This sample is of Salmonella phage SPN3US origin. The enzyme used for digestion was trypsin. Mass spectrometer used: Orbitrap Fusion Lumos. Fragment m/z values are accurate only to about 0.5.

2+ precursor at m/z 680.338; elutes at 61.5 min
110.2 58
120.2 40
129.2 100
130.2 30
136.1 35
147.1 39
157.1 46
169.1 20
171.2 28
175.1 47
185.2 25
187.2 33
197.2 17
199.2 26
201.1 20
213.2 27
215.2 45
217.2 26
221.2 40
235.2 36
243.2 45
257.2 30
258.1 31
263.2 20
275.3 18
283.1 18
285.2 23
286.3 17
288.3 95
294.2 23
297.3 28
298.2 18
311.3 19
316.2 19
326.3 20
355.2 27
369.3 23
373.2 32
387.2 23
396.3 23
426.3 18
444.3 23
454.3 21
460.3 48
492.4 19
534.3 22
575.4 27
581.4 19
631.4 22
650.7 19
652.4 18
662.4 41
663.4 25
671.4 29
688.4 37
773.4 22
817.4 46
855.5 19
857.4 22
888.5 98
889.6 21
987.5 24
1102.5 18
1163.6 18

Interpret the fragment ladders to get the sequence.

The precursor sits at m/z 680.338 with charge 2+, so the neutral mass is 1358.661 Da.

y ions read from the C-terminal end; the starting point is water plus a proton (19.018):
y1 175.1: +156.1 = R
y2 288.3: +113.2 = L/I
y4 460.3: +172.0 = possibly A + T, or D + G
y5 575.4: +115.1 = D
y6 688.4: +113.0 = L/I
y7 817.4: +129.0 = E
y8 888.5: +71.1 = A
y9 987.5: +99.0 = V
y10 1102.5: +115.0 = D
Intact peptide (MH+) less the final y ion: 257.2 = possibly A + W, or C(+57.02) + P, or E + K/Q, or R + T

Stepping through the b ions from the N-terminus, beginning from a proton (1.007):
b 157.1: +156.1 = possibly R, or G + V
b 258.1: +101.0 = T
b 373.2: +115.1 = D

Reading, N- to C-terminus: <156.1>TDVAELD<172.0>LR (unresolved stretches are given as masses). Leu and Ile weigh the same, so both are written L.

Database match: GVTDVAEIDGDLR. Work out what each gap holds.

156.1 = GV (calculated 156.090)
172.0 = GD (calculated 172.048)
The peptide's calculated mass is 1358.668 Da.

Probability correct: 99%
Ions assigned:
- 129.2: a2
- 157.1: b2
- 175.1: y1
- 258.1: b3
- 288.3: y2
- 355.2: b4-H2O
- 373.2: b4
- 444.3: a5
- 454.3: b5-H2O
- 460.3: y4
- 575.4: y5
- 688.4: y6
- 817.4: y7
- 888.5: y8
- 889.6: y8 iso1
- 987.5: y9
- 1102.5: y10